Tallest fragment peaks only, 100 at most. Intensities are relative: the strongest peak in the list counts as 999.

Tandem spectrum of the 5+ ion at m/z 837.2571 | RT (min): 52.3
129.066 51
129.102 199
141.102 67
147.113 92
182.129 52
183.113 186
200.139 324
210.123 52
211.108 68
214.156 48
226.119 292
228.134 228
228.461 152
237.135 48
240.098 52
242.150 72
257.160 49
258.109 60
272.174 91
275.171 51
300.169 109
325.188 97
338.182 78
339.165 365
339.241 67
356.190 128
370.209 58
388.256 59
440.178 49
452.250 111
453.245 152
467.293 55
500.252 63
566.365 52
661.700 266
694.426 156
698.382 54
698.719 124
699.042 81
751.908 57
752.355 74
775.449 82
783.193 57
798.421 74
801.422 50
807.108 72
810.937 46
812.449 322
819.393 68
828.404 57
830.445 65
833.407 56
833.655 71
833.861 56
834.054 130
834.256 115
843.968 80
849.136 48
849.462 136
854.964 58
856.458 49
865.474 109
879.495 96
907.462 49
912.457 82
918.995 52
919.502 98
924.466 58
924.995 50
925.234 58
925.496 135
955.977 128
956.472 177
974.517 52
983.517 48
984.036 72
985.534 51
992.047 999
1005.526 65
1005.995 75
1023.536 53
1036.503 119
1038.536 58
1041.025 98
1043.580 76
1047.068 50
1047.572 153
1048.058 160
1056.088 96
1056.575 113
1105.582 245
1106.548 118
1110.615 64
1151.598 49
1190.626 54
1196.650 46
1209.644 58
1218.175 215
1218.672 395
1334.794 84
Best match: QVQLQQEAEPLKQVQPQVQPQAHSQPPRQVQLQLQK (0.90)
PTMs: none | Calculated mass: 4181.2458 Da | Precursor mass error: +0.8 ppm | Intensity explained: 61% | Backbone bonds with an ion: 14 of 35 | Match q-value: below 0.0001 | Organism: Homo sapiens | Neutral mass: 4181.249 Da
Assigned peaks:
992.047,y(17)++
1218.672,y(21)++ 13C
339.165,b(3)-NH3
200.139,a(2)
812.449,y(21)+++
226.119,int QP
661.700,y(17)+++
228.134,b(2)
1218.175,y(21)++
129.102,y(1)-H2O
694.426,int PLKQVQ
1047.572,y(18)-NH3++
453.245,int QVQP
834.054,precursor-NH3^5 13C
356.190,b(3)
1036.503,b(9)-H2O
834.256,precursor-NH3^5 13C2
452.250,b(4)-NH3
865.474,b(15)-H2O++
325.188,int VQP
1056.088,y(18)++
879.495,y(15)++
147.113,y(1)
1334.794,y(11)
775.449,y(13)++
843.968,y(14)++
338.182,b(3)-H2O
1043.580,y(27)+++
242.150,int QL
833.655,precursor-H2O^5
211.108,b(2)-NH3
339.241,int PLK
258.109,int QE
388.256,y(3)
1209.644,y(21)-NH3++
370.209,int QLQ
751.908,b(13)-H2O++
833.861,precursor-NH3^5
566.365,int PLKQV
240.098,int QE-H2O
210.123,b(2)-H2O
275.171,y(2)
1047.068,y(18)-H2O++
801.422,b(14)-H2O++
907.462,b(24)+++
257.160,y(2)-H2O
214.156,int QL-CO
983.517,y(17)-NH3++

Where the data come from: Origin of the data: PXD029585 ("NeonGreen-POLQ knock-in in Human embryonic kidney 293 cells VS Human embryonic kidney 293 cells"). The sample comes from Homo sapiens. Recorded for this sample: strain: HEK-293T; material: nuclear extract; extract: mNeonGreen-Trap immunoprecipitation. Digestion was done with trypsin. MS2 spectra: HCD, acquired on Orbitrap Exploris 480.